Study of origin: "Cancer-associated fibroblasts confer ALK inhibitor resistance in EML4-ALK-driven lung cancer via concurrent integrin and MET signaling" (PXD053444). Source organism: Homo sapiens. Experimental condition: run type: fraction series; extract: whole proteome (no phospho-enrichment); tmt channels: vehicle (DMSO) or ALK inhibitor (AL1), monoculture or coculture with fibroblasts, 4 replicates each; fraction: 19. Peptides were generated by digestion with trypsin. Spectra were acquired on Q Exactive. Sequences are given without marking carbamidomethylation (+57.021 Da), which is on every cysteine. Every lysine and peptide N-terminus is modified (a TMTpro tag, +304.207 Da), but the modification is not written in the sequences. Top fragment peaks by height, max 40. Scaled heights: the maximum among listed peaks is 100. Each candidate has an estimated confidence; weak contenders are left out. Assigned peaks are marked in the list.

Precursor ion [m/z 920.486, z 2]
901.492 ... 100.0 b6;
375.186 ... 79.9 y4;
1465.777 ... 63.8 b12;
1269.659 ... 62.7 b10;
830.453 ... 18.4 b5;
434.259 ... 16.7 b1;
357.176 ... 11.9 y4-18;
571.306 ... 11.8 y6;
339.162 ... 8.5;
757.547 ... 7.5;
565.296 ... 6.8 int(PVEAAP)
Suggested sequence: EPVEAAPAAEPVPAST
Match confidence: probable
Modifications: only the fixed ones; Matched intensity: 96%; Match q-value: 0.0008; Source protein: ATP-dependent Clp protease proteolytic subunit, mitochondrial (CLPP, Q16740); Residues: 262-277